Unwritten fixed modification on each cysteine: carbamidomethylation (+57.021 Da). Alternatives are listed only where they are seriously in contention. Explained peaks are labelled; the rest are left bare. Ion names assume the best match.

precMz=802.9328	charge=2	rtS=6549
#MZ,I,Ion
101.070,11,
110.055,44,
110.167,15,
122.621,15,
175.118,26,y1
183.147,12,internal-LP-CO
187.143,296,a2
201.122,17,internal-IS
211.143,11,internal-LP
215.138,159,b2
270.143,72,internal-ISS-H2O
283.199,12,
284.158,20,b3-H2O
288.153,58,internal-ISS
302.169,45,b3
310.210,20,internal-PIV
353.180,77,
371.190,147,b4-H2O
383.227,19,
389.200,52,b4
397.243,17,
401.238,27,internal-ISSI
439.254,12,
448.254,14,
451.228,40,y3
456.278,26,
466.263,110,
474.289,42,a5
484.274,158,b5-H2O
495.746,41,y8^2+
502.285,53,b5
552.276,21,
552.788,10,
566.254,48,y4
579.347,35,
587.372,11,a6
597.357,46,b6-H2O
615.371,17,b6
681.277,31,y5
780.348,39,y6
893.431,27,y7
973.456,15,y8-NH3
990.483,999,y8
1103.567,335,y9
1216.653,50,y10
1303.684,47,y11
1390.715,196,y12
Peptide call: TISSILPIVDDFER (99%)
PTMs: none
Chemical formula: C72H117N17O24
Precursor mass error: +3.3 ppm
Bonds covered: 11 of 13
Species: Bacteroides intestinalis
Measured neutral mass: 1603.851 Da
Stretches of unproven order: T1-I2, F12-E13

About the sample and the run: Proteolysis: trypsin. Spectra were acquired by HCD fragmentation; the instrument was Orbitrap Exploris 480.